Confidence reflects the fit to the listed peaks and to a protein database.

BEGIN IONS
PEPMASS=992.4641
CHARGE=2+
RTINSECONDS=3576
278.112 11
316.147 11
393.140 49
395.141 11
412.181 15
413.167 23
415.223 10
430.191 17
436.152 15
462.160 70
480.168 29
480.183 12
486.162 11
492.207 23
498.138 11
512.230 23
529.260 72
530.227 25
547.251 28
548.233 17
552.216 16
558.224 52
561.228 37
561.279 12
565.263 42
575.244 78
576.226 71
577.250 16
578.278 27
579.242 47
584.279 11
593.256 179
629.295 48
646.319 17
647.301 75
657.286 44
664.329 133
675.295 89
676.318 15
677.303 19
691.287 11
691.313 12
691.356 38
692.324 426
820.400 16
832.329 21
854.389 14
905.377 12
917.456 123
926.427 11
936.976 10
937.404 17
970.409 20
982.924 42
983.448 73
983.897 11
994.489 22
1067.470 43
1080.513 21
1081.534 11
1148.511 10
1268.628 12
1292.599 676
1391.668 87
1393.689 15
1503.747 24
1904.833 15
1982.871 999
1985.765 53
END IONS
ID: YNDSLVPDYPESSEQLK 0.99
Mods: none
Monoisotopic mass: 1982.9109 Da
Intensity explained: 52%
Backbone bonds with an ion: 9 of 16
Neutral mass: 1982.914 Da
Peak identities: 278.112 is b2, 316.147 is DSL internal, 393.140 is b3, 430.191 is NDSL internal, 462.160 is b4-H2O, 480.168 is b4, 565.263 is a5, 575.244 is b5-H2O, 576.226 is b5-NH3, 593.256 is b5, 664.329 is a6, 675.295 is b6-NH3, 691.356 is y6, 692.324 is b6, 820.400 is y7, 917.456 is y8, 983.448 is precursor-H2O(2+), 1067.470 is b9, 1080.513 is y9, 1292.599 is y11, 1391.668 is y12

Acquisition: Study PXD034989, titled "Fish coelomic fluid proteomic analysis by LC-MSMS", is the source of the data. Protease: trypsin. The instrument in this experiment was timsTOF Pro.